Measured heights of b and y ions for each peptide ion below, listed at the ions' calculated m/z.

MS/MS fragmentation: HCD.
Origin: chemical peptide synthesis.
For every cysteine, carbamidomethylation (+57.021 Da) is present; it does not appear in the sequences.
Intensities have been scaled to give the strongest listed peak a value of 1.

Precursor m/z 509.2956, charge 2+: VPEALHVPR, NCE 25
175.119|0.020 y(1)+
197.128|0.050 b(2)+
272.172|0.100 y(2)+
326.171|0.040 b(3)+
346.714|0.010 y(6)++
371.240|0.050 y(3)+
397.208|0.040 b(4)+
411.235|0.090 y(7)++
459.761|1.000 y(8)++
508.299|0.150 y(4)+
621.383|0.060 y(5)+
647.351|0.050 b(6)+
692.420|0.070 y(6)+
746.420|0.060 b(7)+
821.463|0.120 y(7)+
918.516|0.050 y(8)+

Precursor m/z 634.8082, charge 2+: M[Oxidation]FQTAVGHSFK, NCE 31
147.113|0.490 y(1)+
294.181|0.200 y(2)+
295.111|0.420 b(2)+
381.213|0.290 y(3)+
423.170|0.500 b(3)+
487.756|0.100 y(9)++
518.272|0.190 y(4)+
524.217|0.150 b(4)+
561.291|0.150 y(10)++
575.294|0.680 y(5)+
674.362|0.500 y(6)+
694.323|0.100 b(6)+
745.399|0.600 y(7)+
846.447|1.000 y(8)+
974.505|0.560 y(9)+

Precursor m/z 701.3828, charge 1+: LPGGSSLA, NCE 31
211.144|0.120 b(2)+
268.166|0.110 b(3)+
325.187|0.110 b(4)+
412.219|0.150 b(5)+
499.251|0.320 b(6)+
588.299|1.000 y(7)+
612.335|0.180 b(7)+

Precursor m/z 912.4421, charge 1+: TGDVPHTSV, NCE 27
274.103|0.030 b(3)+
443.225|0.060 y(4)+
470.225|0.030 b(5)+
540.278|1.000 y(5)+
607.283|0.180 b(6)+
639.346|0.130 y(6)+
708.331|0.240 b(7)+
795.363|0.140 b(8)+

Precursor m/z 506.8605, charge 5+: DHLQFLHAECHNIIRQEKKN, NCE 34
133.061|0.330 y(1)+
247.622|0.020 b(4)++
253.093|1.000 b(2)+
261.156|0.140 y(2)+
366.177|0.270 b(3)+
401.730|0.020 y(6)++
427.246|0.060 y(10)+++
446.227|0.140 b(7)++
458.272|0.130 y(7)++
463.544|0.070 b(11)+++
480.589|0.070 y(11)+++
481.746|0.060 b(8)++
494.236|0.330 b(4)+
501.558|0.140 b(12)+++
514.814|0.200 y(8)++
523.604|0.020 y(12)+++
539.253|0.010 b(13)+++
546.267|0.100 b(9)++
547.283|0.170 y(13)+++
571.836|0.260 y(9)++
592.969|0.350 y(14)+++
626.282|0.060 b(10)++
630.664|0.030 y(15)+++
640.365|0.070 y(10)++
641.304|0.250 b(5)+
646.352|0.020 y(5)+
679.686|0.090 y(16)+++
694.812|0.060 b(11)++
720.380|0.060 y(11)++
754.388|0.150 b(6)+
757.380|0.020 b(18)+++
784.902|0.040 y(12)++
802.453|0.010 y(6)+
820.420|0.060 y(13)++
888.950|0.040 y(14)++
891.447|0.010 b(7)+
915.537|0.020 y(7)+
945.492|0.020 y(15)++
1251.557|0.020 b(10)+

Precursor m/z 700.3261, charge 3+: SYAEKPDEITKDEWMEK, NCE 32
147.113|0.540 y(1)+
251.103|1.000 b(2)+
276.155|0.290 y(2)+
322.140|0.350 b(3)+
407.196|0.180 y(3)+
451.182|0.150 b(4)+
483.223|0.110 y(7)++
533.747|0.150 y(8)++
579.277|0.080 b(5)+
590.289|0.110 y(9)++
593.275|0.210 y(4)+
654.811|0.130 y(10)++
689.330|0.110 b(12)++
712.324|0.090 y(11)++
722.318|0.170 y(5)+
753.852|0.040 b(13)++
760.851|0.820 y(12)++
791.357|0.160 b(7)+
824.898|0.370 y(13)++
837.345|0.440 y(6)+
846.891|0.040 b(14)++
889.419|0.150 y(14)++
920.400|0.320 b(8)+
924.938|0.680 y(15)++
965.440|0.230 y(7)+
976.933|0.030 b(16)++
1006.469|0.070 y(16)++
1033.484|0.090 b(9)+
1066.487|0.400 y(8)+
1179.571|0.110 y(9)+
1308.614|0.050 y(10)+
1423.641|0.040 y(11)+
1520.694|0.290 y(12)+